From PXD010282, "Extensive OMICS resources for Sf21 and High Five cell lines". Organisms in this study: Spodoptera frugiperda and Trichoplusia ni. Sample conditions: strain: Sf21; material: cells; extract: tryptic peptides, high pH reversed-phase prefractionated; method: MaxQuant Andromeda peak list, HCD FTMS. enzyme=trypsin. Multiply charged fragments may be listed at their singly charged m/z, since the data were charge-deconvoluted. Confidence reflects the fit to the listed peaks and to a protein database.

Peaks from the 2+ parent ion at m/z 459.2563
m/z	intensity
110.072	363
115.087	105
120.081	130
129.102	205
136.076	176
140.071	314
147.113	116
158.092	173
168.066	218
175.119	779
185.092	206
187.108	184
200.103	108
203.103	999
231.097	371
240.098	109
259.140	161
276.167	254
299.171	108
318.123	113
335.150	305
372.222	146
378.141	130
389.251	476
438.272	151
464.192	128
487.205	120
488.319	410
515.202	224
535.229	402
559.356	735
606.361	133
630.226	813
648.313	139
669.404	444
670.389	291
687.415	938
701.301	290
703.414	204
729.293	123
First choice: TEQAVLTR
ID confidence: 0.99
Chemical formula: C38H68N12O14
Calculated monoisotopic mass: 916.4978 Da
Mass error: +0.3 ppm
Matched intensity: 54%
Backbone bonds with an ion: 6 of 7
From protein: Spectrin beta chain, non-erythrocytic 1 (LOC118278469, A0A9R0E5Y1)
Protein positions: 514-521
Species: Spodoptera frugiperda
Residues whose order the peaks leave open: T1-E2
What each peak is: a(2) (203.103), y(6) (687.415), y(1) (175.119), y(5) (559.356), y(3) (389.251), y(6)-H2O (669.404), y(4) (488.319), b(2) (231.097), y(6)-NH3 (670.389), y(2) (276.167), y(1)-NH3 (158.092), y(2)-NH3 (259.140), y(3)-NH3 (372.222), int QA (200.103), int QAV (299.171)